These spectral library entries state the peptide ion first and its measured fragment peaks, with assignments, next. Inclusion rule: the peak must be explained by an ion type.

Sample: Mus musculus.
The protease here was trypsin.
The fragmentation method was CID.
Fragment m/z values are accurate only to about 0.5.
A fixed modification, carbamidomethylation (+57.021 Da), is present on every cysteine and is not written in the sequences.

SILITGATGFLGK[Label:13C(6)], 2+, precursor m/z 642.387
210.09 19 y2
314.05 23 b3
323.35 10 y3
427.28 45 b4
470.21 11 y4
510.14 14 b5-H2O or y5-NH3
527.35 21 y5
528.23 33 b5
628.33 10 y6
633.23 34 precursor-H2O++
699.26 12 y7
756.31 94 y8
857.44 100 y9
858.43 23 y9 13C
970.57 32 y10
1074.72 24 b11
1075.55 12 b11 13C
1083.58 14 y11
Conf.: secure, 99%

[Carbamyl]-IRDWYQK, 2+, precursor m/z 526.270
428.22 41 b3
614.27 16 b4
624.31 29 y4
760.32 100 b5-NH3
761.32 61 b5-NH3 13C
777.35 33 b5
778.29 12 b5 13C
905.36 42 b6
906.44 18 b6 13C
Conf.: probable, 85%